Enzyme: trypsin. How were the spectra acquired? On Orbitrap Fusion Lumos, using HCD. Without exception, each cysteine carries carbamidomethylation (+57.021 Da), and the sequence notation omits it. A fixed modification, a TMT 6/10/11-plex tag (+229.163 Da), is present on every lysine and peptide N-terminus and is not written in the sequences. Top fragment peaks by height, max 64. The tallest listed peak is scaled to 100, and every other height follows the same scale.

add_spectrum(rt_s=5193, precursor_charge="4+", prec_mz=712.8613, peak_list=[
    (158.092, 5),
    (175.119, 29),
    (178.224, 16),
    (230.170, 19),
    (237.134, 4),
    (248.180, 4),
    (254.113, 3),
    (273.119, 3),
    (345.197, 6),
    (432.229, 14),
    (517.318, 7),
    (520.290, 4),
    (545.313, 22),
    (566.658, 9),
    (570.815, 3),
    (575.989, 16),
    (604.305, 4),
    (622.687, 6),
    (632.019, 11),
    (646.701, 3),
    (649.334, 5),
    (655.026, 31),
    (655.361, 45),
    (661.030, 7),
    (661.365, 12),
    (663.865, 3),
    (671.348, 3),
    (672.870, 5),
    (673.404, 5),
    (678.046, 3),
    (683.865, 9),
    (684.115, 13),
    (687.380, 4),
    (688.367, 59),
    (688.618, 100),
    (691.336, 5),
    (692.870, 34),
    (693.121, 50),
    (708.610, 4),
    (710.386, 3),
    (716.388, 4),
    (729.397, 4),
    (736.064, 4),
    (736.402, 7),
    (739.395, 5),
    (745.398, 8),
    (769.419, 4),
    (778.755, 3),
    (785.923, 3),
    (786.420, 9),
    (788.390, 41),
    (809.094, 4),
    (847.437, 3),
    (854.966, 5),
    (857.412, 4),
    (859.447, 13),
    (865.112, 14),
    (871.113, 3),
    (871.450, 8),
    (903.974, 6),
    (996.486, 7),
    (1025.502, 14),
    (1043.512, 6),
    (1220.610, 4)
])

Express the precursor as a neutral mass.
2847.416 Da, found by subtracting 1.00728 from the m/z and multiplying the difference by 4.

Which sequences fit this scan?
1. DSLPSGPREEAKPAS(+79.97)PSSVQDR	firm

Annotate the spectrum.
158.092 [y1-NH3], 175.119 [y1], 230.170 [cleaved tag], 273.119 [y2-NH3], 345.197 [b1], 432.229 [b2], 517.318 [a3], 520.290 [b8++], 545.313 [b3], 575.989 [b12+++], 604.305 [y5], 632.019 [b14+++], 649.334 [b10++], 688.367 [prec-H3PO4++++], 688.618 [prec-H3PO4++++ 13C], 691.336 [y6], 708.610 [prec-NH3++++], 729.397 [b5], 786.420 [b6], 788.390 [y7], 854.966 [b12-NH3++], 857.412 [y8-H3PO4], 1025.502 [y10-H3PO4]